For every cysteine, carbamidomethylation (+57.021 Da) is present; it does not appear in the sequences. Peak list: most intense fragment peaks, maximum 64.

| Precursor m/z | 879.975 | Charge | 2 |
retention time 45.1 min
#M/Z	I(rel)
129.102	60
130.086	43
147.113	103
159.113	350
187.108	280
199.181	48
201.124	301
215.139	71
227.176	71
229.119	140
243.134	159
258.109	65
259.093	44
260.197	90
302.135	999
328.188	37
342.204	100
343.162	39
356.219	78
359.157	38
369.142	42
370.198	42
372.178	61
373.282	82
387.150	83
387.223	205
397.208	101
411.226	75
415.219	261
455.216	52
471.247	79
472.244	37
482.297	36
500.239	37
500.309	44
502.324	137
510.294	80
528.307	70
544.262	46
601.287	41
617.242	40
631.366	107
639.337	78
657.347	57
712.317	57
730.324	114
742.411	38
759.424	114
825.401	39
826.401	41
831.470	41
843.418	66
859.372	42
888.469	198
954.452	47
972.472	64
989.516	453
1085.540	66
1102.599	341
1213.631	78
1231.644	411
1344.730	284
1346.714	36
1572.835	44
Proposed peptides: {"SVDILELTEQEELLK": "99%"}
PTMs: none | Monoisotopic mass: 1757.9299 Da | Explained intensity: 87% | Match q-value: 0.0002 | Precursor neutral mass: 1757.935 Da
Labelled peaks:
147.11: y1
260.20: y2
373.28: y3
502.32: y4
631.37: y5
759.42: y6
888.47: y7
989.52: y8
1102.60: y9
1231.64: y10
1344.73: y11
1572.84: y13
187.11: b2
302.14: b3
415.22: b4
528.31: b5
657.35: b6
129.10: y1-H2O
130.09: y1-NH3
1213.63: y10-H2O
397.21: b4-H2O
510.29: b5-H2O
639.34: b6-H2O
159.11: a2
387.22: a4
500.31: a5
199.18: internal-IL-CO
201.12: internal-DI-CO
215.14: internal-LT
227.18: internal-IL
229.12: internal-DI
243.13: internal-LE
258.11: internal-EQ
259.09: internal-EE
328.19: internal-VDI
342.20: internal-DIL
356.22: internal-ILE
359.16: internal-TEQ
369.14: internal-EQE-H2O
372.18: internal-EEL
387.15: internal-EQE
471.25: internal-DILE
472.24: internal-LTEQ
500.24: internal-QEEL

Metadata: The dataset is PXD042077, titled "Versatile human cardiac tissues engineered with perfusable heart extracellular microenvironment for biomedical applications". Sample: Sus scrofa domesticus. Recorded for this sample: material: decellularized heart extracellular matrix hydrogel. The peptides come from proteins digested with trypsin. Fragmentation by HCD; spectra measured on Q Exactive HF.